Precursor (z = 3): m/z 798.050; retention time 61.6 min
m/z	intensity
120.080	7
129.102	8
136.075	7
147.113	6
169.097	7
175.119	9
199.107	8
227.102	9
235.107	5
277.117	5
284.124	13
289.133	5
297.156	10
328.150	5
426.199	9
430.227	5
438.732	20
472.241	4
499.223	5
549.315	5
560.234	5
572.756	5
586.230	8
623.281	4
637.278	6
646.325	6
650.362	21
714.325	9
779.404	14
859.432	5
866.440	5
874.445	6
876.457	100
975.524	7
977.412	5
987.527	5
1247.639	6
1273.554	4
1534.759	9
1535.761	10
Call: (+43.01)-TPAQEC(+57.02)KPADFEVPETFLNR
Posterior probability: 90%
PTMs: carbamylation on the N-terminus and carbamidomethylation on C6
Formula: C104H158N28O35S
Monoisotopic mass: 2391.1165 Da
Protein match: Nucleolar protein 9 (NOP9, Q86U38)
Location: 237-256
Protein's organism: Homo sapiens
Observed mass: 2391.128 Da
Order taken from the database: T1-K7, P8-E12, F17-N19
Fragment annotation: imm F = 120.080, internal PA = 169.097, y1 = 175.119, internal PE-CO = 199.107, internal PE = 227.102, internal FE = 277.117, internal PAD = 284.124, internal C(+57.02)K = 289.133, internal PAQ = 297.156, internal PET = 328.150, internal PAQE = 426.199, y7(2+) = 438.732, y4 = 549.315, internal PADFE = 560.234, internal PAQEC(+57.02) = 586.230, y5 = 650.362, internal PAQEC(+57.02)K = 714.325, y6 = 779.404, y7-NH3 = 859.432, y7 = 876.457, y8 = 975.524, y13 = 1534.759, y13 isotope = 1535.761

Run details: Origin (species): Homo sapiens. The sample: clinical group: histologically normal; time: adult; material: CD4+ T cells; extract: basic reversed-phase peptide fractionation; method: basic reversed-phase fractionation, LTQ Orbitrap Elite; fraction: 05. The peptides result from digestion with trypsin. MS/MS fragmentation: HCD.